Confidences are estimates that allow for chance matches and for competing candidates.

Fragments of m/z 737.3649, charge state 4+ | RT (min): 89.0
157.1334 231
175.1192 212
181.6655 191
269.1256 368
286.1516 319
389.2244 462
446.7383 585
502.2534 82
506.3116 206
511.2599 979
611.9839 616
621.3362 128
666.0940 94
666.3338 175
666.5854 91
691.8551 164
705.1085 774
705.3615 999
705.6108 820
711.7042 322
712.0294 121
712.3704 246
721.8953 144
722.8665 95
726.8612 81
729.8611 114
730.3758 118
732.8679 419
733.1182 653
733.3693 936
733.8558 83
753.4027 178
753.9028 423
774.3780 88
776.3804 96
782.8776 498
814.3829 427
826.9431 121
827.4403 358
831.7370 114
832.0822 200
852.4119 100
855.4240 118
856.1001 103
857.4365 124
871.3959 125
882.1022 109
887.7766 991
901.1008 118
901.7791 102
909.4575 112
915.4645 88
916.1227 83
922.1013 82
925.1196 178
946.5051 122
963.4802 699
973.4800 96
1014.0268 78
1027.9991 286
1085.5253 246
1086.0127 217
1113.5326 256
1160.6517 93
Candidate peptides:
- ERPASSGEGLELRPFSPDEDRDIFAR - secure
Monoisotopic mass: 2945.4268 Da | Mass error: +1.3 ppm | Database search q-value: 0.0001 | Protein: GCN5-related N-acetyltransferase (Rv0730, I6XW38) | Location: 105-130 | Protein's organism: Mycobacterium tuberculosis | Measured neutral mass: 2945.430 Da | Residues whose order the peaks leave open: S5-E8, L10-E11, L12-R13, P14-S16, P17-D18, I23-F24
Marked peaks:
157.1334 231 ?
175.1192 212 y1
181.6655 191 ?
269.1256 368 b2-NH3
286.1516 319 b2
389.2244 462 y6++
446.7383 585 y7++
502.2534 82 y8-H2O++
506.3116 206 y4
511.2599 979 y8++
611.9839 616 y15+++
621.3362 128 y5
666.0940 94 ?
666.3338 175 ?
666.5854 91 ?
691.8551 164 b13++
705.1085 774 y25++++
705.3615 999 y25++++ 13C
705.6108 820 y25++++ 13C2
711.7042 322 y18+++
712.0294 121 ?
712.3704 246 ?
721.8953 144 ?
722.8665 95 ?
726.8612 81 ?
729.8611 114 ?
730.3758 118 ?
732.8679 419 precursor-H2O++++
733.1182 653 precursor-NH3++++
733.3693 936 precursor-NH3++++ 13C
733.8558 83 ?
753.4027 178 ?
753.9028 423 ?
774.3780 88 y13-NH3++
776.3804 96 ?
782.8776 498 y13++
814.3829 427 b8
826.9431 121 ?
827.4403 358 ?
831.7370 114 y22+++
832.0822 200 ?
852.4119 100 y14-NH3++
855.4240 118 y23+++
856.1001 103 ?
857.4365 124 b16++
871.3959 125 b9
882.1022 109 ?
887.7766 991 y24+++
901.1008 118 b24+++
901.7791 102 ?
909.4575 112 ?
915.4645 88 ?
916.1227 83 ?
922.1013 82 ?
925.1196 178 ?
946.5051 122 ?
963.4802 699 b18++
973.4800 96 y16-NH3++
1014.0268 78 ?
1027.9991 286 b19++
1085.5253 246 b20++
1086.0127 217 ?
1113.5326 256 b11
1160.6517 93 ?

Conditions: The sample was taken from Mycobacterium tuberculosis H37Rv. enzyme=trypsin. Data were collected on Orbitrap Eclipse.